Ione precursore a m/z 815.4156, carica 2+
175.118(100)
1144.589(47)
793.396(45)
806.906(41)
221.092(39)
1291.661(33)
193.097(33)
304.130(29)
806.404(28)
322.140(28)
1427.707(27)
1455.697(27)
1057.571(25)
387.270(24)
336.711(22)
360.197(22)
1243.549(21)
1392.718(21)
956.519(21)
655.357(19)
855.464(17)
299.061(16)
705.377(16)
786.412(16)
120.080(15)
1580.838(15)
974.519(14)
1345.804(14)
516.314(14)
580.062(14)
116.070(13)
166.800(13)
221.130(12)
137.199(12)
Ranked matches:
1. GYTFSTTAEREIVR (very likely)
Modifications: none | Chemical formula: C71H112N20O24 | Calculated monoisotopic mass: 1628.8158 Da | Mass error: +0.5 ppm | Explained intensity: 71% | Backbone bonds with an ion: 5 of 13 | Species: Aspergillus brasiliensis | Stretches of unproven order: G1-Y2, F4-R10, I12-V13
Annotated peaks:
- Imm-F, 120.080
- y(1), 175.118
- a(2), 193.097
- b(2), 221.092
- b(3)-18, 304.130
- b(3), 322.140
- y(3), 387.270
- y(4), 516.314
- y(12)^2+, 705.377
- precursor-18^2+, 806.404
- precursor-17^2+, 806.906
- y(7)-17, 855.464
- y(8)-17, 956.519
- y(9)-17, 1057.571
- y(10)-17, 1144.589
- b(11), 1243.549
- y(11)-17, 1291.661
- y(12)-17, 1392.718
- a(13), 1427.707
- b(13), 1455.697

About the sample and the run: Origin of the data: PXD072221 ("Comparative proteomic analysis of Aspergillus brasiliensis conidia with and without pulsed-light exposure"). Organism of origin: Aspergillus brasiliensis CBS 101740. Proteins briefly migrated in SDS-PAGE, excised as a single band, cysteines alkylated, trypsin digested; label-free LC-MS/MS on a Q Exactive HF. Experimental condition: strain: CBS 101740; material: conidia; treatment: pulsed light; dose: 1.24 J/cm2. Digestion of the proteins employed trypsin. The instrument was Q Exactive HF.